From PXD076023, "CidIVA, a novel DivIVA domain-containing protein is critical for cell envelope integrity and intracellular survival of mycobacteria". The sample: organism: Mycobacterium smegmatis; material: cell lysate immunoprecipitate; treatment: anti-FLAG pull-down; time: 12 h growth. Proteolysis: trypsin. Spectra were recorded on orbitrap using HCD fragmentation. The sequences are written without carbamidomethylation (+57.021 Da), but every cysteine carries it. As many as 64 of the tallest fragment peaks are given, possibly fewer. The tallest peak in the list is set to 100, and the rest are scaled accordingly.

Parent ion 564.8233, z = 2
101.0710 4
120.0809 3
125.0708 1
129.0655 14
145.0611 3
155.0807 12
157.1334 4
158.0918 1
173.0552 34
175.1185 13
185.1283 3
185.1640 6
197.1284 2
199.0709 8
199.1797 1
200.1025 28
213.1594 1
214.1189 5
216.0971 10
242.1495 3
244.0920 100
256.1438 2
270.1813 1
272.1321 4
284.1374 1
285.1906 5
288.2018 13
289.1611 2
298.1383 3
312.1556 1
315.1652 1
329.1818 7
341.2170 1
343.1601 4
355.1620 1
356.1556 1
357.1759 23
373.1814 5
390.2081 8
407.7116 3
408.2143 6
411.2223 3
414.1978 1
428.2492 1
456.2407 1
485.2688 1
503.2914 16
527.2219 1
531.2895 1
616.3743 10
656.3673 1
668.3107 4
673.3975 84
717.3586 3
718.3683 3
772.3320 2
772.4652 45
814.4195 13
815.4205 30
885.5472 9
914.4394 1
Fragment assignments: 101.07 internal GA-CO; 129.07 internal GA; 145.06 a2+; 157.13 internal AL-CO; 158.09 y1-NH3+; 173.06 b2+; 175.12 y1+; 185.13 internal AL; 185.16 internal LV-CO; 213.16 internal LV; 216.10 a3+; 242.15 internal GAL; 244.09 b3+; 270.18 internal LVG; 272.13 y2-NH3+; 289.16 y2+; 329.18 a4+; 341.22 internal GALV; 357.18 b4+; 373.18 y3-NH3+; 390.21 y3+; 428.25 a5+; 456.24 b5+; 503.29 y4+; 616.37 y5+; 656.37 y6-NH3+; 673.40 y6+; 772.47 y7+; 885.55 y8+
Candidate: DGALVGIITNR, very high
Elemental formula: C48H85N15O16
Monoisotopic mass: 1127.6299 Da
Bonds covered: 9 of 10
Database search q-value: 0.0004
Neutral mass: 1127.632 Da
Residues the ladder does not order: D1-G2